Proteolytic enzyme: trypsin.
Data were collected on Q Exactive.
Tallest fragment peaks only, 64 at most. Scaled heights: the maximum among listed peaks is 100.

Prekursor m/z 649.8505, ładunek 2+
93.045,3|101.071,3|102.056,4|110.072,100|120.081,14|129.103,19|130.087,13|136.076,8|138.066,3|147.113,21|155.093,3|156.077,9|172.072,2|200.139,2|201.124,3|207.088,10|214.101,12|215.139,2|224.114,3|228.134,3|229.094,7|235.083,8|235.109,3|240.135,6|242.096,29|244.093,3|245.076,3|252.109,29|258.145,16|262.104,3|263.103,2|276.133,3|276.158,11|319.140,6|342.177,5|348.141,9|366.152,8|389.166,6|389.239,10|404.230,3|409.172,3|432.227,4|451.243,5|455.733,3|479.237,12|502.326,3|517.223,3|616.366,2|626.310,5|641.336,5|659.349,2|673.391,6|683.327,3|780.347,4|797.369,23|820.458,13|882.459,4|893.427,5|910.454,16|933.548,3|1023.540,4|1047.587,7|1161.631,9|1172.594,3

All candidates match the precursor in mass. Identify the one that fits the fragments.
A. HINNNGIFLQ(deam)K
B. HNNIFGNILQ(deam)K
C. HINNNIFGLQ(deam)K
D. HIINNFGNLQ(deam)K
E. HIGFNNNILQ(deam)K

The answer is B, HNNIFGNILQ(deam)K. Matches among the b and y ions: 9 for A, 19 for B, 9 for C, 7 for D and 11 for E.

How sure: 99%
Peak identities: 110.072 is immonium H, 120.081 is immonium F, 129.103 is y1-18, 130.087 is y1-17, 147.113 is y1, 172.072 is int(GN), 200.139 is int(NI-28), 224.114 is a2, 228.134 is int(NI), 229.094 is int(NN), 235.083 is b2-17, 252.109 is b2, 258.145 is y2-18, 276.158 is y2, 319.140 is int(FGN), 342.177 is int(NNI), 348.141 is b3-18, 366.152 is b3, 389.239 is y3, 432.227 is int(NIFG), 451.243 is a4, 455.733 is b8^2, 479.237 is b4, 502.326 is y4, 616.366 is y5, 626.310 is b5, 641.336 is precursor-17^2, 673.391 is y6, 683.327 is b6, 780.347 is b7-17, 797.369 is b7, 820.458 is y7, 882.459 is a8, 893.427 is b8-17, 910.454 is b8, 933.548 is y8, 1023.540 is b9, 1047.587 is y9, 1161.631 is y10